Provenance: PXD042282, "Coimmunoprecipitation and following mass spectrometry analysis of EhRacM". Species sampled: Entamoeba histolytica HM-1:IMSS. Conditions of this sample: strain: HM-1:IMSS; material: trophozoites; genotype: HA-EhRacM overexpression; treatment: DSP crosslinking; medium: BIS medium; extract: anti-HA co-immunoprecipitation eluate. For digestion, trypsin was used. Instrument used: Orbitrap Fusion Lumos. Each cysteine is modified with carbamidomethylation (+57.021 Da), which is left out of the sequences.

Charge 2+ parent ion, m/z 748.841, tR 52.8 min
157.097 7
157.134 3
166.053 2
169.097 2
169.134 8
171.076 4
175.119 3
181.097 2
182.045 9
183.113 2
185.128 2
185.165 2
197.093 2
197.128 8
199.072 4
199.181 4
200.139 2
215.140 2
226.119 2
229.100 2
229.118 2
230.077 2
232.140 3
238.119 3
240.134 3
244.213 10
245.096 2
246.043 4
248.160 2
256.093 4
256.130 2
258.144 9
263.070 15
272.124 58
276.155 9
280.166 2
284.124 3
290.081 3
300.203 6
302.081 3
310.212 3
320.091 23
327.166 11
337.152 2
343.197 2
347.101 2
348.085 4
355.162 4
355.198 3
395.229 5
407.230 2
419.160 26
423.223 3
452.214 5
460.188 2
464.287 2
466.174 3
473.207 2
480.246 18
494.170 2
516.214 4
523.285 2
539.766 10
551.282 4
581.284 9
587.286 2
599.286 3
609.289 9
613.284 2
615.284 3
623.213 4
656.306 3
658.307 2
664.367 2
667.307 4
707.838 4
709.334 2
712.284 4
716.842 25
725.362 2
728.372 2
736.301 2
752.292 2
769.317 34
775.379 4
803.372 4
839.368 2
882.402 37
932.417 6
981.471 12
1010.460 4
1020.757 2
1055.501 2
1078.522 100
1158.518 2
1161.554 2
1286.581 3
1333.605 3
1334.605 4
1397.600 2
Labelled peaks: y2 +EK at 276.155, y3 +F at 423.223, y4 +G at 480.246, y5 +E at 609.289, y6 +C at 769.317, y7 +I at 882.402, y8 +V at 981.471, y9 +P at 1078.522, y9^2 at 539.766, y10^2 +M[Oxidation] at 613.284, y12 +GD at 1397.600, b2 +VG at 157.097, b3 +D at 272.124, b4 +M[Oxidation] at 419.160, b5 +P at 516.214, b6 +V at 615.284, b7 +I at 728.372, y2-H2O at 258.144, y6-NH3 at 752.292, y10-CH4SO at 1161.554, y10-CH4SO^2 at 581.284, y12-CH4SO at 1333.605, b4-CH4SO at 355.162, b5-CH4SO at 452.214, b6-CH4SO at 551.282, b7-CH4SO at 664.367, b10-CH4SO at 1010.460, a6 at 587.286, prec-CH4SO^2 at 716.842, int PV-CO at 169.134, int PV at 197.128, int M[Oxidation]P at 245.096, int DM[Oxidation] at 263.070, int CE at 290.081, int PVI at 310.212, int GDM[Oxidation] at 320.091, int CEG at 347.101, int ICEG at 460.188, int CEGF at 494.170, int PVICE at 599.286, int PVICEG at 656.306, y12-CH4SO iso1 at 1334.605
Possible sequences: {"VGDM[Oxidation]PVICEGFEK": "almost certain, 99%"}
Modified residues: oxidation on M4; Elemental formula: C64H101N15O22S2; Intensity explained: 73%; Cleavages seen: 11 of 12; Residues the ladder does not order: E12-K13